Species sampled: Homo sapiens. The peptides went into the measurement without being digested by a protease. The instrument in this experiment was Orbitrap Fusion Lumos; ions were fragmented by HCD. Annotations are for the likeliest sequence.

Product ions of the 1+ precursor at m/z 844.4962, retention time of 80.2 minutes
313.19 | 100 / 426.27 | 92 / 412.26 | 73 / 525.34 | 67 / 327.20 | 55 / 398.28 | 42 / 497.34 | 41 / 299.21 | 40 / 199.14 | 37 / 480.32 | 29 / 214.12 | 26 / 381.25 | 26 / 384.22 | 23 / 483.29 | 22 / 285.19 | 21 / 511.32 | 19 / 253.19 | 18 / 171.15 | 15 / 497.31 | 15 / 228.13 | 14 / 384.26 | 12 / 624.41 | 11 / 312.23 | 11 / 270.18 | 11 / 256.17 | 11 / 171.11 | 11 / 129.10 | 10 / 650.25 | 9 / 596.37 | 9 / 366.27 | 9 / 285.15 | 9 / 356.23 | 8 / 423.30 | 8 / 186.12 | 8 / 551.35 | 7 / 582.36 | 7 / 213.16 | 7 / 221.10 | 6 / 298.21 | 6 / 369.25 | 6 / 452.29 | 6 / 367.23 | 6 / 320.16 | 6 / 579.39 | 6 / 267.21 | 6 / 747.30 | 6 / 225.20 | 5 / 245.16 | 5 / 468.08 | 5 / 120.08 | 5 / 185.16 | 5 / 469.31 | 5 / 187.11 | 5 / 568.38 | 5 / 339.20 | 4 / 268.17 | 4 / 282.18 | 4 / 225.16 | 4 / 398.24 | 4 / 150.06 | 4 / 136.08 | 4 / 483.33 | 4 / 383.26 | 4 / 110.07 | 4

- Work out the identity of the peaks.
  150.06 is y1, 171.15 is a2, 199.14 is b2, 214.12 is int GGV, 221.10 is y2, 228.13 is int IGG, 256.17 is int GVV, 270.18 is int VIG, 312.23 is b3, 313.19 is int GGVV, 320.16 is y3, 327.20 is int VIGG, 369.25 is b4, 398.28 is a5, 426.27 is b5, 497.34 is a6, 525.34 is b6, 624.41 is b7

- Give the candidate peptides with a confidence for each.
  {"VVIGGVVAM": "99%"}

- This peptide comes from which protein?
  Interferon alpha-inducible protein 27, mitochondrial (IFI27, P40305), residues 36 to 44.

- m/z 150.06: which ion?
  mz=150.06; ion=y1; description=the last residue (M), charge 1+

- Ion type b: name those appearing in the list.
  b2, b3, b4, b5, b6 and b7.

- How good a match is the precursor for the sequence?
  By calculation the m/z is 844.4961, which means an error of +0.1 ppm.